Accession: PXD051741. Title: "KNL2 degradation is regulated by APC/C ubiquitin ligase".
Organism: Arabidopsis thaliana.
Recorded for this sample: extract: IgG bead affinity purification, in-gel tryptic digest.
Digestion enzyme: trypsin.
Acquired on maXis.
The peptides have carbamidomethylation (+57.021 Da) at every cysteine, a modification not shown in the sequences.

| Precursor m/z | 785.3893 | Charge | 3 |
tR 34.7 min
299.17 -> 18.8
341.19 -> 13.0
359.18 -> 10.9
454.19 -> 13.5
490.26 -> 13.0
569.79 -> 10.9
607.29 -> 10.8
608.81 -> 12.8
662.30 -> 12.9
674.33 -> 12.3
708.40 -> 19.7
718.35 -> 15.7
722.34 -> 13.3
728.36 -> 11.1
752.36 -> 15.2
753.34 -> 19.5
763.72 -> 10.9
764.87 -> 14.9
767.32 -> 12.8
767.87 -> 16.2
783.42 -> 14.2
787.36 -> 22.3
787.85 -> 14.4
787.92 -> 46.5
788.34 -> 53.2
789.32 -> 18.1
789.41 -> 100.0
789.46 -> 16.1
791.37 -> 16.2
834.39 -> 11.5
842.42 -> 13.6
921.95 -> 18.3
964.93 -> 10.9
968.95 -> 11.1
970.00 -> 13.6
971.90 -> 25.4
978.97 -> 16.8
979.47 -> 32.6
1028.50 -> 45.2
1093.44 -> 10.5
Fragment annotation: y15++ (842.42); y18++ +DAS (978.97); y19++ +V (1028.50); b3 +VAQ (299.17); b8 (728.36); b14++ (708.40); y18++ M+1 (979.47)
Possible identities:
  VAQVDASGVHKPLICGLDDM(ox)GR (tentative)
Neutral mass: 2353.146 Da